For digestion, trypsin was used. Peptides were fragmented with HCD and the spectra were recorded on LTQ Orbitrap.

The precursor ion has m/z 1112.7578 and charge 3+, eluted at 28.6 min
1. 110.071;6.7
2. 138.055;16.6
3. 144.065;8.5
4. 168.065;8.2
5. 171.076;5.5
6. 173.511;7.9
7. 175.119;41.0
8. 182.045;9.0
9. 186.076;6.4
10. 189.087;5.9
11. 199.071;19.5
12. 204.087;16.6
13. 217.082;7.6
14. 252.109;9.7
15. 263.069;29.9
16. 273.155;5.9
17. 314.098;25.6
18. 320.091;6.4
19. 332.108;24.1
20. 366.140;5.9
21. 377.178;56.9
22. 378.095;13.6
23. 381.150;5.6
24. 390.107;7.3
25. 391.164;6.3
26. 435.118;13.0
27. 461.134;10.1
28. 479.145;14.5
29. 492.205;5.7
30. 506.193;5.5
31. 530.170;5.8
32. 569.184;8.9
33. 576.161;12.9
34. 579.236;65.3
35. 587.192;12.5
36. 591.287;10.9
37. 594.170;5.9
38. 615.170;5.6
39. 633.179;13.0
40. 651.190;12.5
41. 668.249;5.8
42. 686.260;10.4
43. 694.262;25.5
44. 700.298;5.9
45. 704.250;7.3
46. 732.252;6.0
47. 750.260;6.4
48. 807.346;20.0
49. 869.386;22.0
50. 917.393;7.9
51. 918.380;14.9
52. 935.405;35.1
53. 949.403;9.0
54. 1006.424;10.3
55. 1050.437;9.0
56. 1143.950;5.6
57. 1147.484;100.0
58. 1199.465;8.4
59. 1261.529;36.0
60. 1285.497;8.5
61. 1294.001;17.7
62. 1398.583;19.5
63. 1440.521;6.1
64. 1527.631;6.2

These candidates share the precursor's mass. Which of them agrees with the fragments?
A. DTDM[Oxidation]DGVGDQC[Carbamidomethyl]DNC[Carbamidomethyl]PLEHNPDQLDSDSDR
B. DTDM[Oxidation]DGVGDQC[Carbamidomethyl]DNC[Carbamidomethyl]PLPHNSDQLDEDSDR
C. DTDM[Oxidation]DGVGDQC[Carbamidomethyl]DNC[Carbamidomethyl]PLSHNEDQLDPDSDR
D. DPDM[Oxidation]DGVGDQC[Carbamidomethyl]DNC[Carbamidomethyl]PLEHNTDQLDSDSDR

A, namely DTDM[Oxidation]DGVGDQC[Carbamidomethyl]DNC[Carbamidomethyl]PLEHNPDQLDSDSDR. Matched b and y ions: 23 for A, 15 for B, 15 for C and 8 for D.

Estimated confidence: confident
Fragment assignments:
H immonium	110.07
y1	175.12
a2	189.09
b2-H2O	199.07
b2	217.08
internal HN	252.11
internal DM[Oxidation]	263.07
b3-H2O	314.10
internal M[Oxidation]DG	320.09
b3	332.11
y3	377.18
internal DM[Oxidation]D	378.10
internal EHN	381.15
internal C[Carbamidomethyl]DN	390.11
internal DM[Oxidation]DG	435.12
b4-H2O	461.13
b4	479.15
y4	492.21
b5-CH4SO	530.17
b5-H2O	576.16
y5	579.24
b6-CH4SO	587.19
internal PLEHN	591.29
b5	594.17
b6-H2O	633.18
b6	651.19
b7-CH4SO	686.26
y6	694.26
b7-H2O	732.25
b7	750.26
y7	807.35
y15++	869.39
y8-H2O	917.39
y8-NH3	918.38
y8	935.41
y16++	949.40
y17++	1006.42
y9	1050.44
y19++	1143.95
y10	1147.48
y20-NH3++	1199.47
y11	1261.53
y22-NH3++	1285.50
y22++	1294.00
y12	1398.58
y13	1527.63